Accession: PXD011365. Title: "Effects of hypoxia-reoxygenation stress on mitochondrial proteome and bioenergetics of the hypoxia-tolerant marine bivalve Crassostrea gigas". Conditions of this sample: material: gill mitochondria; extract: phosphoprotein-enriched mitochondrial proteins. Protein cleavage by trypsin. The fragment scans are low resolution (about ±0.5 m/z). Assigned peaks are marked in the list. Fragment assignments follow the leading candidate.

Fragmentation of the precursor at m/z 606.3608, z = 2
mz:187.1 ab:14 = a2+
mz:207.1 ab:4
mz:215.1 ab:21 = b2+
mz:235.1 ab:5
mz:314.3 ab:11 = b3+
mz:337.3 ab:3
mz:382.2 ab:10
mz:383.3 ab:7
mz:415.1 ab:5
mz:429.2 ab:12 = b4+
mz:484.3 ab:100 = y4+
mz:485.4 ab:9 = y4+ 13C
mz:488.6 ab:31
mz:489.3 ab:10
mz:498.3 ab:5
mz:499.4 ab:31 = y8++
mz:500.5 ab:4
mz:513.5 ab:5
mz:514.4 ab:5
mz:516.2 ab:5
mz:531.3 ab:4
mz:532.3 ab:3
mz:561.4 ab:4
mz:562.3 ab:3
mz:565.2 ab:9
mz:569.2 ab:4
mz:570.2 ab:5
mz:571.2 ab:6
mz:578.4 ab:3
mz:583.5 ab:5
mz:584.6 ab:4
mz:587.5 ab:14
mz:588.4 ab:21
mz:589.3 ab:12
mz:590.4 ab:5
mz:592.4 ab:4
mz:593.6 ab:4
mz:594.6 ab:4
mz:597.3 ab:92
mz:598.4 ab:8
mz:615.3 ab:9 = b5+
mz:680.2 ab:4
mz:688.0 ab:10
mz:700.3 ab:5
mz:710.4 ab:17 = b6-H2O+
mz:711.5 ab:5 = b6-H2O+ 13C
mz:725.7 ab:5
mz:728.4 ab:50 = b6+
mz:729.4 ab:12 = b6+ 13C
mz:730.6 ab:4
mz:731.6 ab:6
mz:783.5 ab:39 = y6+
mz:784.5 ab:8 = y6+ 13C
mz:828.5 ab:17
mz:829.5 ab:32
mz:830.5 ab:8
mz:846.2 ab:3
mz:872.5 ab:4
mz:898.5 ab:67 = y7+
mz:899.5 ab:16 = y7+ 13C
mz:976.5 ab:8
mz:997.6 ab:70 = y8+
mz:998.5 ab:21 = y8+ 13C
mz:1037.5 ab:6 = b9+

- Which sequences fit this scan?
  * TLVDWLPIVR, probability 99%

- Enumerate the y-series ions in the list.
  y4, y6, y7 and y8.

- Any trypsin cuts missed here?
  There are none.

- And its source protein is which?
  Transmembrane protein 43 (A0A8W8LNY9), residues 335 to 344 (not unique: other genes encoding it, 1).

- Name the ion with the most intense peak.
  m/z 484.3 is y4+: the last 4 residues (PIVR), charge 1+.